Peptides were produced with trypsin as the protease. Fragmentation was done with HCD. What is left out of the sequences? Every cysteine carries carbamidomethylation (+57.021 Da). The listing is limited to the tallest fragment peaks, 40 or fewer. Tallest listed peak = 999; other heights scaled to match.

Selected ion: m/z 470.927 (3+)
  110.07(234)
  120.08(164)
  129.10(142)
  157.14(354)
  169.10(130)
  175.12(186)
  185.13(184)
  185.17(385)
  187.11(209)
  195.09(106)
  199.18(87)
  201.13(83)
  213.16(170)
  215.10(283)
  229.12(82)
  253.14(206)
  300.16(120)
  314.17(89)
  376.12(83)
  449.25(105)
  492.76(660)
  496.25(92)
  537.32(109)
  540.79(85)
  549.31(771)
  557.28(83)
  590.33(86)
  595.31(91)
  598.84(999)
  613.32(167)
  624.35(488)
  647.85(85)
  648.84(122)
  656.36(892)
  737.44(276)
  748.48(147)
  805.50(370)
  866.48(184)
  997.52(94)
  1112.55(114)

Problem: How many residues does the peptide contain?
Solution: It has 12 residues.

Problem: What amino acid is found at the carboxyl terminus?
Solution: Arginine [R].

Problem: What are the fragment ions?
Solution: 175.12 y1 | 449.25 y7^2 | 492.76 y8^2 | 549.31 y9^2 | 598.84 y10^2 | 656.36 y11^2 | 215.10 b2 | 314.17 b3 | 595.31 y5-NH3 | 540.79 y9-NH3^2 | 590.33 y10-NH3^2 | 647.85 y11-NH3^2 | 187.11 a2 | 185.17 int. VL-CO | 195.09 int. HG | 201.13 int. LS | 213.16 int. VL | 110.07 imm. H

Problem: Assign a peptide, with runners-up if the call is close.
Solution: {"VDVLSWVHGSRR": "99%"}

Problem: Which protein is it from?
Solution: Glutathione hydrolase 7 (GGT7, Q9UJ14), residues 629 to 640.

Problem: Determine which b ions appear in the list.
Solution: b2 and b3.